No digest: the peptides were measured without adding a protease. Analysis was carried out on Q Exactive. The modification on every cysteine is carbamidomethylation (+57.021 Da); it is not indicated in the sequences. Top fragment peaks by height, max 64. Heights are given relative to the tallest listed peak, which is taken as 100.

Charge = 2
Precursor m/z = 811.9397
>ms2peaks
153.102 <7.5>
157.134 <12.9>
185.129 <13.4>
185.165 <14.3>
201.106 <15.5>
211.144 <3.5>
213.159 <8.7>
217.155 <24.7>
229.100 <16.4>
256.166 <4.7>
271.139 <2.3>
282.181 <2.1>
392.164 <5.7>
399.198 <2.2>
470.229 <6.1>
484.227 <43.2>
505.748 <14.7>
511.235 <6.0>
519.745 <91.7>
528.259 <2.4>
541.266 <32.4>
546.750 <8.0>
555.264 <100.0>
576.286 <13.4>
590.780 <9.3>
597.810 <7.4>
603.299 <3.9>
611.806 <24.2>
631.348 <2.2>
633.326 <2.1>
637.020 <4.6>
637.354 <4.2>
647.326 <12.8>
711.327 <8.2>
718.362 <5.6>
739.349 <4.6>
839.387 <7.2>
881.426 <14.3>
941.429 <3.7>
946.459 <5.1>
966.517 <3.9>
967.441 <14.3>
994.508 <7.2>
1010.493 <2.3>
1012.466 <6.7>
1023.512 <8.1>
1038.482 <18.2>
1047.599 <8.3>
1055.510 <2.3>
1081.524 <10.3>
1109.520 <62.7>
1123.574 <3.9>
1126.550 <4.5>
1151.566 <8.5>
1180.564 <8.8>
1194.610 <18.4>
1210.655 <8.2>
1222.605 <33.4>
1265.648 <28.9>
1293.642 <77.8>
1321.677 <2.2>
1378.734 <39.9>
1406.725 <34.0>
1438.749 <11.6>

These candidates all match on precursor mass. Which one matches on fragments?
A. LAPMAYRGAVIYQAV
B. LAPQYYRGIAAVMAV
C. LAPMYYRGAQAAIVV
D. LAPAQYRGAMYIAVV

C: LAPMYYRGAQAAIVV. Matched b and y ions: 5 for A, 3 for B, 15 for C and 7 for D.

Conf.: 99%
Explained peaks: {"a2": 157.134, "b2": 185.129, "y2": 217.155, "int AAI": 256.166, "int AQA": 271.139, "b3": 282.181, "int PMY": 392.164, "b5": 576.286, "b11-NH3++": 603.299, "b11++": 611.806, "b12++": 647.326, "int PMYYR": 711.327, "b6": 739.349, "b9": 1023.512, "y10": 1047.599, "a10": 1123.574, "b10": 1151.566, "a11": 1194.610, "y11": 1210.655, "b11": 1222.605, "a12": 1265.648, "b12": 1293.642, "a13": 1378.734, "b13": 1406.725, "y13": 1438.749}